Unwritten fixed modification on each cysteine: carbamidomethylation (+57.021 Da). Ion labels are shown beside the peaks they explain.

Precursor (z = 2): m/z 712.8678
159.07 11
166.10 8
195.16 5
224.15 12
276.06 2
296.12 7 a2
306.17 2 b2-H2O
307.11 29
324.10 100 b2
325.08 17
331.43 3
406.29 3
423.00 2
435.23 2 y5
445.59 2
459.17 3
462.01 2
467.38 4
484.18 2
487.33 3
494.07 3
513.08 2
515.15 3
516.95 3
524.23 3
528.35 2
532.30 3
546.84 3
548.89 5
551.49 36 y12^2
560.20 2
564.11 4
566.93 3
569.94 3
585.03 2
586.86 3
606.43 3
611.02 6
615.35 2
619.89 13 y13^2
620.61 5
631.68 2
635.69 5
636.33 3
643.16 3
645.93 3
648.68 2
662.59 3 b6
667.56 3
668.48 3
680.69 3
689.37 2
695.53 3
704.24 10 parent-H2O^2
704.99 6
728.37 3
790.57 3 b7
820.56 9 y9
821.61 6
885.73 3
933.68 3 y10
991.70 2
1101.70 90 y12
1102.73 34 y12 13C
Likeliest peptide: WHPAIGKAEGSGSK (almost certain, 99%)
Elemental formula: C63H97N19O19
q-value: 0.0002
Precursor neutral mass: 1423.721 Da
Stretches of unproven order: P3-A4, A8-E9, G10-K14

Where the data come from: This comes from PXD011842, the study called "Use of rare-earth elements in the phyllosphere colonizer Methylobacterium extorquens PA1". This one is from Methylorubrum extorquens PA1. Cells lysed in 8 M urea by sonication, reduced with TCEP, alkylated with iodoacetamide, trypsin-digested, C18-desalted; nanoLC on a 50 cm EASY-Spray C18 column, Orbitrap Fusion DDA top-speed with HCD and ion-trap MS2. Sample conditions: strain: PA1; material: bacterial cells. Protease used: trypsin. MS2 spectra: HCD, acquired on Orbitrap Fusion. Fragment m/z values are accurate only to about 0.5.